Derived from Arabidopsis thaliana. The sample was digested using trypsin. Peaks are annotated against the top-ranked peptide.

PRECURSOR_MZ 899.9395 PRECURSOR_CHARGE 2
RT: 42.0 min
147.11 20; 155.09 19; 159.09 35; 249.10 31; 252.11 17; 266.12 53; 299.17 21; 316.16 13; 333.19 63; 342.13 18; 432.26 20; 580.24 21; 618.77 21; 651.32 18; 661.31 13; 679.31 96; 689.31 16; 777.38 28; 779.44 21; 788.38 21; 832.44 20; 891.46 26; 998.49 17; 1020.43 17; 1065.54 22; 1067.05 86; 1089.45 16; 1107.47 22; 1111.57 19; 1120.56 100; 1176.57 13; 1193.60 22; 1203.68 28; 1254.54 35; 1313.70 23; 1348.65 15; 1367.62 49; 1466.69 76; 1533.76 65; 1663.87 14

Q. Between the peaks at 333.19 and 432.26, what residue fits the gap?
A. Delta = 99.07; match: valine (V) (residue mass 99.07).

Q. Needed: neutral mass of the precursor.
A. 1797.864 Da, the result of (m/z minus 1.00728) times 2.

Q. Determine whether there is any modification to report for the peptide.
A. None.

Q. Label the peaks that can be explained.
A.
* 147.11 = y1
* 159.09 = imm(W)
* 249.10 = b2-NH3
* 266.12 = b2
* 316.16 = y2-NH3
* 333.19 = y2
* 342.13 = PED internal
* 432.26 = y3
* 580.24 = b5
* 618.77 = b11-H2O 2+
* 651.32 = a6
* 661.31 = b6-H2O
* 679.31 = b6
* 689.31 = PEDSFL internal
* 779.44 = y6
* 1020.43 = b9
* 1089.45 = b10-H2O
* 1107.47 = b10
* 1120.56 = y9
* 1254.54 = b11
* 1367.62 = b12
* 1466.69 = b13
* 1533.76 = y13

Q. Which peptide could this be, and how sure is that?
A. HQGQEVPEDSFLVWK
How sure: 99%
Other possibilities: -